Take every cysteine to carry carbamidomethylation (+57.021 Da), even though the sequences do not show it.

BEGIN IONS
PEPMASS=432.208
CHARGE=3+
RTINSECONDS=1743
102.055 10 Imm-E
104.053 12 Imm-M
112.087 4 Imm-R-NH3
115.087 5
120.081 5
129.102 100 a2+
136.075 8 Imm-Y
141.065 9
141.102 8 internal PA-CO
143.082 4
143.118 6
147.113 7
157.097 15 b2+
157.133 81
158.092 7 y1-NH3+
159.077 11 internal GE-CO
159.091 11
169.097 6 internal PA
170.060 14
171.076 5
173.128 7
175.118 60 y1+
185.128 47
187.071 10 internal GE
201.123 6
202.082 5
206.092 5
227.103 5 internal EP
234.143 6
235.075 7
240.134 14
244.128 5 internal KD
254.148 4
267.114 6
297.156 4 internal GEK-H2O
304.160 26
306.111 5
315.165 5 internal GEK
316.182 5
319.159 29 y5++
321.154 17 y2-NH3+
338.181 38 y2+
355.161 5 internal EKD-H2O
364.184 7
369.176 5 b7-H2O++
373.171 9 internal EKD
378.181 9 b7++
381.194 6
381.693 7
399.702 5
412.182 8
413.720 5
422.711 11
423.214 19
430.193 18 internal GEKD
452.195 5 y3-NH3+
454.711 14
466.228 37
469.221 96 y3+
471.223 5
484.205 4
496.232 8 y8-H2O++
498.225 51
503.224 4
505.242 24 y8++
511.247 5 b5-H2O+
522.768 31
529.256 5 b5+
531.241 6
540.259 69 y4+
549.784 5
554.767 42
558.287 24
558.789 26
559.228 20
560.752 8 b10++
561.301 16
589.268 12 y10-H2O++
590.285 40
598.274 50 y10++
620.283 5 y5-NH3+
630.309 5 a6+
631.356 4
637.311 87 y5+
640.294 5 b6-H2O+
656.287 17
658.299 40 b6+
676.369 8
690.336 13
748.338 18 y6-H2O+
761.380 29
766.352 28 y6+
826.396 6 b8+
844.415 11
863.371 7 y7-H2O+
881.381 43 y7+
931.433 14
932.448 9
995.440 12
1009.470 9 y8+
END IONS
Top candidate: VGEKDEPAMYR
Match confidence: 99%
PTMs: none; Intensity explained: 54%; Cleavages seen: 10 of 10; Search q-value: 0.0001; Precursor neutral mass: 1293.602 Da
Another precursor seems to contribute: IALSM[Oxidation]AEKEER, 3+, precursor 431.56. Ions: b2+ 185.128, y2+ 304.160, y4+ 561.301, y5+ 690.336, y6+ 761.380, y8+ 995.440

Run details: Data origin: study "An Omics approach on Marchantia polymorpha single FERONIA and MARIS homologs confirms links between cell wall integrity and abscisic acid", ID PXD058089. The sample is from Marchantia polymorpha. Recorded for this sample: run type: fraction series; material: thallus with rhizoids; pooled conditions: Tak-1, Tak-2, Mpfer-1, Mpmri-1; extract: strong cation exchange fractionation; fraction: SCX fraction 7. Digestion: trypsin. Fragment spectra were generated by HCD and measured on Q Exactive Plus.